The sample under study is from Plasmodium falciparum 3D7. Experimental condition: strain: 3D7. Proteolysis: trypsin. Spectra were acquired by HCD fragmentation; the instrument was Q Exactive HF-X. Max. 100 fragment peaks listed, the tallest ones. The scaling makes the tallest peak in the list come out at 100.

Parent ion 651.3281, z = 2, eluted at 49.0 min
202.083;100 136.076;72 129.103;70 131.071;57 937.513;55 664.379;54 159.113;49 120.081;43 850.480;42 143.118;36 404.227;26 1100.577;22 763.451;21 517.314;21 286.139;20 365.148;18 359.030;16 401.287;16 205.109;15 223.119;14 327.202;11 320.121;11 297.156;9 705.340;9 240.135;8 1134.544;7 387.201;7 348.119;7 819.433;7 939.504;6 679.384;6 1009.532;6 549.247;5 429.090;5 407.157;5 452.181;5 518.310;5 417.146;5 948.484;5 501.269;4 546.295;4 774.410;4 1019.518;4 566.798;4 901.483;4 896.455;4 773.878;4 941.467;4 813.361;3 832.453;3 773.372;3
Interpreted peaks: 404.23 [y3]; 517.31 [y4]; 664.38 [y5]; 763.45 [y6]; 850.48 [y7]; 937.51 [y8]; 1100.58 [y9]; 202.08 [b2]; 365.15 [b3]; 452.18 [b4]; 387.20 [y3-NH3]; 348.12 [b3-NH3]; 120.08 [Imm-F]; 136.08 [Imm-Y]
Sequences that fit:
1) SNYSSVFITQR, probability 99%
Mods: none
Monoisotopic mass: 1300.6412 Da
Protein match: Kelch domain-containing protein, putative (PF3D7_1468100, Q8IKF6)
Position in protein: 1120-1130
Measured neutral mass: 1300.642 Da
Residues whose order the peaks leave open: S1-N2, T9-R11